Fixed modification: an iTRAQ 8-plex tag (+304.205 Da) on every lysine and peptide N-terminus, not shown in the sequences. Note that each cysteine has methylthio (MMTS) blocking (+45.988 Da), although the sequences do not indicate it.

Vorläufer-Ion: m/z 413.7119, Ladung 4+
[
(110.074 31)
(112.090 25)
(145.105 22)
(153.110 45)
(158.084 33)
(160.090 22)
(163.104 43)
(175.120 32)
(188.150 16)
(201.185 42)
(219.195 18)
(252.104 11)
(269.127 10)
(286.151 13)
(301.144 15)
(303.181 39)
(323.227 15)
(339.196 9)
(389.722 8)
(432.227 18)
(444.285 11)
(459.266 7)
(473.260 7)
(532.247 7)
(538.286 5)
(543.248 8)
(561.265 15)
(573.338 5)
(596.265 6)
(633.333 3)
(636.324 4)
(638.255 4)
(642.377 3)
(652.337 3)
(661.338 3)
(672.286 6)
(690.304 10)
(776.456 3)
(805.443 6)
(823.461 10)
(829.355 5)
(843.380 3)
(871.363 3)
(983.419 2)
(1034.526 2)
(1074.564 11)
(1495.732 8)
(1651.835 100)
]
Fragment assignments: 175.12: y1 +R, 303.18: y2 +Q, 432.23: y3 +E, 561.27: y4 +E, 690.30: y5 +E, 596.27: y9++, 339.20: b3++ +RES, 286.15: y2-NH3, 543.25: y4-H2O, 672.29: y5-H2O, 573.34: b2-NH3, 473.26: b5-NH3++, 1074.56: b6-NH3, 1651.84: p
Assignment: RESEREEEQR
Confidence in the match: 99%
Modified residues: only the fixed ones | Chemical formula: C58[13C]7H110N23[15N]O26 | Theoretical neutral mass: 1650.8228 Da | Error: -2.6 ppm | Share of listed intensity explained: 38% | Cleavages seen: 7 of 9 | Neutral mass: 1650.818 Da | Residues whose order the peaks leave open: E2-S3, E4-R5

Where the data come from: Species sampled: Homo sapiens. Recorded for this sample: strain: Calu-3; material: cells. Proteolytic enzyme: trypsin. Measurements were performed with TripleTOF 5600 as the instrument.